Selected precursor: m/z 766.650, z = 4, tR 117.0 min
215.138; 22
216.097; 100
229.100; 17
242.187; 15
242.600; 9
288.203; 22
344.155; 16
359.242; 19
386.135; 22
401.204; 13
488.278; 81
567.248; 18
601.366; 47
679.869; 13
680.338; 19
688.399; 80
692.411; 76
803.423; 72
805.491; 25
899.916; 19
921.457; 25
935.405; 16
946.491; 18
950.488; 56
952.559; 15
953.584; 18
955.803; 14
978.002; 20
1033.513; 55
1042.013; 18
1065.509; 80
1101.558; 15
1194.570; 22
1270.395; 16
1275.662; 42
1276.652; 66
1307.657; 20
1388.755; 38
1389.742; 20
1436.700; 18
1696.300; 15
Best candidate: SLKLN(+0.98)TAEDAKDVIKEIEDFDSLEALR
Confidence in the match: likely, 75%
Competing matches: SLKLNTAEDAKDVIKEIEDFDSLEALR isolated at M+1 - unlikely, 10%
The extra dalton could be deamidation or an isotope peak.
From protein: Ran GTPase-activating protein 1 (RANGAP1, P46060)
Residues: 29-55
Species: Homo sapiens
Neutral mass: 3062.571 Da
Fragment assignments under the best match: 488.28 (y4); 1065.51 (y9); 688.40 (y6); 803.42 (y7); 950.49 (y8); 601.37 (y5); 1194.57 (y10); 288.20 (y2); 1307.66 (y11); 359.24 (y3); 1436.70 (y12); 946.49 (y16^2); 242.19 (int(LK)); 401.20 (int(LN(+0.98)TA))

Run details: The sample was sourced from Homo sapiens. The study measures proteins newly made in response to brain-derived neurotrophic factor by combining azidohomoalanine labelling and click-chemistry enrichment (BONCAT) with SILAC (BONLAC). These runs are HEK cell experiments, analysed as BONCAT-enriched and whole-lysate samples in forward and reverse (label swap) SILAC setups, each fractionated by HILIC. HEK cells SILAC-labelled and pulsed with azidohomoalanine; newly synthesized proteins enriched by click chemistry (BONCAT) or whole lysate used; tryptic peptides fractionated by HILIC; LC-MS/MS on Q Exactive. Experimental condition: material: cultured cells; fraction: HILIC fraction 11. The proteins were cleaved with trypsin. Acquired with HCD fragmentation.